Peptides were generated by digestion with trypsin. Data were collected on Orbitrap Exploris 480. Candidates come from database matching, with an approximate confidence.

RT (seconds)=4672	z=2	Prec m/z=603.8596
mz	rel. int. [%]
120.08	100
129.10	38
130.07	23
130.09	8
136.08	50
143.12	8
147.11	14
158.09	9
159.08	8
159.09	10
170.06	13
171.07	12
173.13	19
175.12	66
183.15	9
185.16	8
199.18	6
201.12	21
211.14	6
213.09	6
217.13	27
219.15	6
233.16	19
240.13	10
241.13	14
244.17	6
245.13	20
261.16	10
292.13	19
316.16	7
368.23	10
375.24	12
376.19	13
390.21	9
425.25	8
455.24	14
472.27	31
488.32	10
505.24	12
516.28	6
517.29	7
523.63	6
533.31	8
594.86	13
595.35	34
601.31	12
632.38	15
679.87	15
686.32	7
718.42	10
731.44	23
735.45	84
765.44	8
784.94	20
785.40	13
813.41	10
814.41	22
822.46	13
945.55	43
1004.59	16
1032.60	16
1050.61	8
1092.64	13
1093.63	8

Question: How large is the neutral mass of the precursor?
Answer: Using (m/z − 1.00728) × 2, the mass is 1205.705 Da.

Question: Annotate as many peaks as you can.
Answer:
175.12 y1
735.45 y7
368.23 y7++
245.13 b2
316.16 b3
472.27 b4
765.44 b7
822.46 b8
1032.60 b10
158.09 y1-NH3
425.25 y4-NH3
718.42 y7-NH3
945.55 y9-NH3
1092.64 y10-NH3
455.24 b4-NH3
217.13 a2
594.86 parent-H2O++
595.35 parent-NH3++
183.15 PL-CO internal
211.14 PL internal
120.08 imm(F)

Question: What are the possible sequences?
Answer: PFARPPVGPLR
Probability: 99%

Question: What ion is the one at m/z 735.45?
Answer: The ion y7 gives the peak at m/z 735.45; it corresponds to the last 7 residues (PPVGPLR), charge 1+.

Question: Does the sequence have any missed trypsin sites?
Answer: No site was missed.